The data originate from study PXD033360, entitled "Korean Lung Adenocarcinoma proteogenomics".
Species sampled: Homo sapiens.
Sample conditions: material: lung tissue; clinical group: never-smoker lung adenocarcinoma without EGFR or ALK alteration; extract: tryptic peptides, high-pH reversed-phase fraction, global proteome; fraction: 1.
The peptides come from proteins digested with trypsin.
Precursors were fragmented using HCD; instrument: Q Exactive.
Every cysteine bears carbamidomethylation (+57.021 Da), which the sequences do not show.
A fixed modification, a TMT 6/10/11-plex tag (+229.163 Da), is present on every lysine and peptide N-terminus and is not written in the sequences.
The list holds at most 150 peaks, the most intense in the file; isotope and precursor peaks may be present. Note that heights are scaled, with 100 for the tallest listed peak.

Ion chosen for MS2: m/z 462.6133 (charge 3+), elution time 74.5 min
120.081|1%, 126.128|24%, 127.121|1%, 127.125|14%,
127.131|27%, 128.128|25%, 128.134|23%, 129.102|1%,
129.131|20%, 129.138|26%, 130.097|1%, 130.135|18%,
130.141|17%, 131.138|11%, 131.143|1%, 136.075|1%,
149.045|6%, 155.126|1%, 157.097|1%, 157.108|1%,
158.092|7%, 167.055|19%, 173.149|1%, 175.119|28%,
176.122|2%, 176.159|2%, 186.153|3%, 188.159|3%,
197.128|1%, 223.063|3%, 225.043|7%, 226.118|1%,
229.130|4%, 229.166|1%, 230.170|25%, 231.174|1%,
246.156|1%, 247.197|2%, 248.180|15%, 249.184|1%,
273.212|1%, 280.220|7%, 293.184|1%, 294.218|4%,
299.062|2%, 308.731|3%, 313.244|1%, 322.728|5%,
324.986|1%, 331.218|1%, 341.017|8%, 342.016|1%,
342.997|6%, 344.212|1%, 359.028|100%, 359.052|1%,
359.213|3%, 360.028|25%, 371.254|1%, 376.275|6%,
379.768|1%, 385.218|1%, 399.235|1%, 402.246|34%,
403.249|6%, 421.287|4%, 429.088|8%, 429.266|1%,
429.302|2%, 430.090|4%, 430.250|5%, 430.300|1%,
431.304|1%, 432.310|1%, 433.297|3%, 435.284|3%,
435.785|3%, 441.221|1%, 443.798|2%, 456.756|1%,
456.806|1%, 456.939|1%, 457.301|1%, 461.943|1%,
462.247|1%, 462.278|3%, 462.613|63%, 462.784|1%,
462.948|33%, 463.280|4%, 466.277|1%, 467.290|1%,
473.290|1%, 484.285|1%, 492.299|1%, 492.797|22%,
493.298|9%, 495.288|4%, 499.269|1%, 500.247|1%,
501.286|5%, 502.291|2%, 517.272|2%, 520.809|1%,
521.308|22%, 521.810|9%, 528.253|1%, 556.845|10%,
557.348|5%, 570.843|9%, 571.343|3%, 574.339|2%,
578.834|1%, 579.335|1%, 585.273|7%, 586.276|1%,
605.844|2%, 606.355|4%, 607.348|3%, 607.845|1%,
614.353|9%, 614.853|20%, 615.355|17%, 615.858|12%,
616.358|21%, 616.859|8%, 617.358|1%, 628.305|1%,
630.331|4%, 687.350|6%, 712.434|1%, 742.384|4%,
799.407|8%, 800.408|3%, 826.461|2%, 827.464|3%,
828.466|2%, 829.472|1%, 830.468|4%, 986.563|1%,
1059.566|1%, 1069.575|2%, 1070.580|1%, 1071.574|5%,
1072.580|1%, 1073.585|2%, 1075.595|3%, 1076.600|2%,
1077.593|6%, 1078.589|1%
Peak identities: 175.12 is y1, 246.16 is y2, 402.25 is y4, 517.27 is y5, 742.38 is y7, 799.41 is y8, 294.22 is b1 2+, 322.73 is b2 2+, 371.25 is b3 2+, 435.28 is b4 2+, 492.80 is b5 2+, 521.31 is b6 2+, 570.84 is b7 2+, 606.36 is b8 2+, 157.11 is y1-H2O, 158.09 is y1-NH3, 229.13 is y2-NH3, 385.22 is y4-NH3, 500.25 is y5-NH3, 628.31 is y6-NH3, 484.29 is b5-NH3 2+, 456.94 is prec-NH3 3+, 462.61 is prec 3+, 230.17 is whole tag, 126.13 is reporter ion, 127.12 is reporter ion, 127.13 is reporter ion, 127.13 is reporter ion, 128.13 is reporter ion, 128.13 is reporter ion, 129.13 is reporter ion, 129.14 is reporter ion, 130.14 is reporter ion, 130.14 is reporter ion, 131.14 is reporter ion, 131.14 is reporter ion, 176.12 is y1 isotope, 231.17 is whole tag isotope, 403.25 is y4 isotope, 435.79 is b4 2+ isotope, 462.95 is prec 3+ isotope, 463.28 is prec 3+ 2nd isotope, 493.30 is b5 2+ isotope, 521.81 is b6 2+ isotope, 571.34 is b7 2+ isotope, 800.41 is y8 isotope
Proposed sequence: KGPQDGVAR
Conf.: confident
Modifications: only the fixed ones | Chemical formula: C54[13C]8H106N16[15N]2O17 | Error: -0.8 ppm | Source protein: Tetratricopeptide repeat protein 17 (TTC17, Q96AE7) | Taxon: Homo sapiens | Stretches of unproven order: none